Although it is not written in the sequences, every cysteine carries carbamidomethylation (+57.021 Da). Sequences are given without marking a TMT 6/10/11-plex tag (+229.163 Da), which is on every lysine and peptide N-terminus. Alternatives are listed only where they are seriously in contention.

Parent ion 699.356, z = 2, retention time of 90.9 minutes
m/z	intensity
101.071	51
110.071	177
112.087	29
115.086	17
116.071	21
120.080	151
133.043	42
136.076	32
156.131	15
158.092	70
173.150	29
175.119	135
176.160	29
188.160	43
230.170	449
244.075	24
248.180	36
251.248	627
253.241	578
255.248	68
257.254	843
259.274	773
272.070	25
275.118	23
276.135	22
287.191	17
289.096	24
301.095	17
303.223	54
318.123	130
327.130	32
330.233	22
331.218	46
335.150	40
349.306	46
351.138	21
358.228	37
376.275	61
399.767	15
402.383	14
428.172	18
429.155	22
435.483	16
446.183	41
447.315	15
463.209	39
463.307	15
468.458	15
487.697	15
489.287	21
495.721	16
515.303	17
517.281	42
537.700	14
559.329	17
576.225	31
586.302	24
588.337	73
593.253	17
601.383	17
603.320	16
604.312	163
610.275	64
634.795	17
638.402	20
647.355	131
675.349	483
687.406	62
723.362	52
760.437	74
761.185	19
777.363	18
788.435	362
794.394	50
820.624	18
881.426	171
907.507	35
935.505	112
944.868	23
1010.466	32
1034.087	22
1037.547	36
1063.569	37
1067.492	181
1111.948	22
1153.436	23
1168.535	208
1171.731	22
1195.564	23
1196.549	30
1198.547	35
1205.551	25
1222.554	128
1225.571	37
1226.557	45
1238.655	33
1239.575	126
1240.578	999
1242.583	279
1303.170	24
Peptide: TGESALFQCR
P(correct): 0.99
Not ruled out: -
Modified residues: only the fixed ones | Molecular formula: C56[13C]4H97N16[15N]O19S | Calculated mass: 1396.6972 Da | Explained intensity: 35% | Neutral mass: 1396.697 Da | Order not shown by the fragments: none
Peak labels: y1 +R 175.119 | y2 +C 335.150 | y3 +Q 463.209 | y4 +F 610.275 | y5 +L 723.362 | y6 +A 794.394 | y7 +S 881.426 | y8 +E 1010.466 | y9 +G 1067.492 | b1 +T 331.218 | b3 +GE 517.281 | b4 +S 604.312 | b5 +A 675.349 | b6 +L 788.435 | b7 +F 935.505 | b8 +Q 1063.569 | y1-NH3 158.092 | y2-NH3 318.123 | y3-NH3 446.183 | y4-NH3 593.253 | y6-NH3 777.363 | b4-H2O 586.302 | a1 303.223 | a3 489.287 | a5 647.355 | a6 760.437 | a7 907.507 | Imm-Q 101.071 | Imm-R-NH3 112.087 | Imm-F 120.080 | Imm-C(cam) 133.043 | intact tag 230.170

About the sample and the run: This one is from Mytilus galloprovincialis. Experimental condition: run type: fraction series; material: gills; mixed conditions: control, solvent control (acetone) and TDCPP 10 µg/L at 7 and 28 days; extract: high pH reversed-phase peptide fraction; fraction: fraction 4. Protein cleavage by trypsin. The mass spectrometer used for acquisition was LTQ Orbitrap Elite.